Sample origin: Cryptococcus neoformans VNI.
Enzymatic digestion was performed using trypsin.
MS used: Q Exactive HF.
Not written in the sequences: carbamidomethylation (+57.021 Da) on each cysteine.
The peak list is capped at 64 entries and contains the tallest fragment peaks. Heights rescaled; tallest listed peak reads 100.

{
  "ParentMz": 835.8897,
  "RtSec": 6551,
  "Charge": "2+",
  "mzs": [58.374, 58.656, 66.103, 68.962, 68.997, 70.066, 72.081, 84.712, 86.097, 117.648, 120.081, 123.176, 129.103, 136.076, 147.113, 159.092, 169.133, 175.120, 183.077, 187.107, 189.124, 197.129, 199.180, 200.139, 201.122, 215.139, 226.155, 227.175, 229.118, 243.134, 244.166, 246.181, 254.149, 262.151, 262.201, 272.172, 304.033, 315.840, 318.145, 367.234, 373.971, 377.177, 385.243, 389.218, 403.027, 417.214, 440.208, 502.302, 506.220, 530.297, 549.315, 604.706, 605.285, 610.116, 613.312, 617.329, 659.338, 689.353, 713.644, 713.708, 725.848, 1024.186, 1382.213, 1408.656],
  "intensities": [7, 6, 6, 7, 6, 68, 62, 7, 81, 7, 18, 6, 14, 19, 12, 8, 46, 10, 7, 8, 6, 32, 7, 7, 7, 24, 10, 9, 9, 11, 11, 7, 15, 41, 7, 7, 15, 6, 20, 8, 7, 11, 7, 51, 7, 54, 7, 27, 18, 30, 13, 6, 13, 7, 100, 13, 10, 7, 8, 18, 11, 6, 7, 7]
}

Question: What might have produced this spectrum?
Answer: YGPVIEMFEVEDSR, 0.99

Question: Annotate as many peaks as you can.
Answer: 70.066: P immonium, 72.081: V immonium, 86.097: L/I immonium, 120.081: F immonium, 136.076: Y immonium, 169.133: int. PV-CO, 175.120: y1, 197.129: int. PV, 201.122: int. EV-CO, 215.139: int. IE-CO, 229.118: int. EV, 243.134: int. IE, 254.149: int. GPV, 262.151: y2, 318.145: b3, 367.234: int. GPVI, 377.177: y3, 389.218: a4, 417.214: b4, 502.302: a5, 506.220: y4, 530.297: b5, 605.285: y5, 659.338: b6, 725.848: y12(2+)

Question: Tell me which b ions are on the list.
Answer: b3, b4, b5 and b6.

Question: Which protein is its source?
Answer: NAD-specific glutamate dehydrogenase (CNAG_00879, J9VU39), residues 258 to 271.

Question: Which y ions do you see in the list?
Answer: y1, y2, y3, y4, y5 and y12.